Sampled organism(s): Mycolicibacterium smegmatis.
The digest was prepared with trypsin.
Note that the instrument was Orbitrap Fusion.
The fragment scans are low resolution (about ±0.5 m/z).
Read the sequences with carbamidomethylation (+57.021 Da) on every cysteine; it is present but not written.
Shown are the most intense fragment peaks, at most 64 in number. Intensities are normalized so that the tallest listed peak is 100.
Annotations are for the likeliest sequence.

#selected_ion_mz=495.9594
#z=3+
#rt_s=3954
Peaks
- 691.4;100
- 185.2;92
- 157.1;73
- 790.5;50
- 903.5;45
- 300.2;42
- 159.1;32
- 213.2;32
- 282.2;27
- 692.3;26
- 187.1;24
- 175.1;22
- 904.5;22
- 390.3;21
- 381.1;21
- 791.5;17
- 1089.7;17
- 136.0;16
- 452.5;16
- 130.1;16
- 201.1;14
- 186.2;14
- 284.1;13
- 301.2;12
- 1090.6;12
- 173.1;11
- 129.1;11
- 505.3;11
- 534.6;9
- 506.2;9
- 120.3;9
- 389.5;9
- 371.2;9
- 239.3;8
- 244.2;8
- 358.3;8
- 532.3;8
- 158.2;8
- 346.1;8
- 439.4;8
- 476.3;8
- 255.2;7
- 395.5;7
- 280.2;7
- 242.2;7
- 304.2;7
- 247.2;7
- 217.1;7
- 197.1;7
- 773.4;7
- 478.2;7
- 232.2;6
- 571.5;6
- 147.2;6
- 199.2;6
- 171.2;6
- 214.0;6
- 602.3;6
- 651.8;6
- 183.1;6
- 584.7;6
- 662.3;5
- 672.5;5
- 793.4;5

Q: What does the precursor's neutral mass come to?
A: First m/z − 1.00728, then × 3: 1484.856 Da.

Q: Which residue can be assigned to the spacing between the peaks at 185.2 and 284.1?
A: The residue matching the gap of 98.9 is valine (V), residue mass 99.1.

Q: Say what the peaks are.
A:
175.1,y1 +R
390.3,y3 +SK
505.3,y4 +D
691.4,y6 +GE
346.1,y6(2+)
790.5,y7 +V
903.5,y8 +L
452.5,y8(2+)
1089.7,y10 +SV
185.2,b2 +AL
284.1,b3 +V
773.4,y7-NH3
389.5,b8-H2O(2+)
157.1,y1-H2O or a2
692.3,y6 iso1
791.5,y7 iso1
904.5,y8 iso1
1090.6,y10 iso1

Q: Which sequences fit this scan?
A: ALVLSVLVGEDSKR
ID confidence: very strong

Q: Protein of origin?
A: EcsC protein family protein (MSMEG_5048, A0R2B0), residues 137 to 150.

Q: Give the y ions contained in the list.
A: y1, y3, y4, y6, y7, y8 and y10.